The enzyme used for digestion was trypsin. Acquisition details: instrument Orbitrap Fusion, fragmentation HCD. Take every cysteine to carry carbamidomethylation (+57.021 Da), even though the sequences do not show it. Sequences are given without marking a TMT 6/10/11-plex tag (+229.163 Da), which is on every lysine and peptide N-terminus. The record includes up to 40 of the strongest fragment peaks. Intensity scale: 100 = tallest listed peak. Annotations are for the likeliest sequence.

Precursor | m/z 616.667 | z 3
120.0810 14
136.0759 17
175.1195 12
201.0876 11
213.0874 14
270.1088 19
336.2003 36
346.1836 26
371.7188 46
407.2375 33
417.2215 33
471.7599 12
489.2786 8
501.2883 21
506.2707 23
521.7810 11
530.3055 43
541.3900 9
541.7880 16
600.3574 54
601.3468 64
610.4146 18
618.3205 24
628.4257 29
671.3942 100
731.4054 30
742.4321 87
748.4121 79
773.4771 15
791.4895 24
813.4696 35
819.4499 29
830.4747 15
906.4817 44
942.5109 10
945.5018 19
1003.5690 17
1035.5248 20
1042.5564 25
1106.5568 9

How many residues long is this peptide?
The peptide has 17 residues.

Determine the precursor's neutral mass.
M = (m/z − 1.00728) × 3 = 1846.979 Da.

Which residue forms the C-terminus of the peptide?
Arginine, R.

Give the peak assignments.
  175.1195 y1+ +R
  346.1836 y3+ +GN
  417.2215 y4+ +A
  530.3055 y5+ +L
  601.3468 y6+ +A
  748.4121 y7+ +F
  819.4499 y8+ +A
  906.4817 y9+ +S
  1035.5248 y10+ +E
  1106.5568 y11+ +A
  501.2883 b3+ +EAA
  600.3574 b4+ +V
  671.3942 b5+ +A
  742.4321 b6+ +A
  813.4696 b7+ +A
  942.5109 b8+ +E
  201.0876 int(AE)
  120.0810 imm. F

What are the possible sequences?
EAAVAAAESAFALAGNR 0.99

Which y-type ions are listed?
y1, y3, y4, y5, y6, y7, y8, y9, y10 and y11.

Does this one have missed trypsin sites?
No site was missed.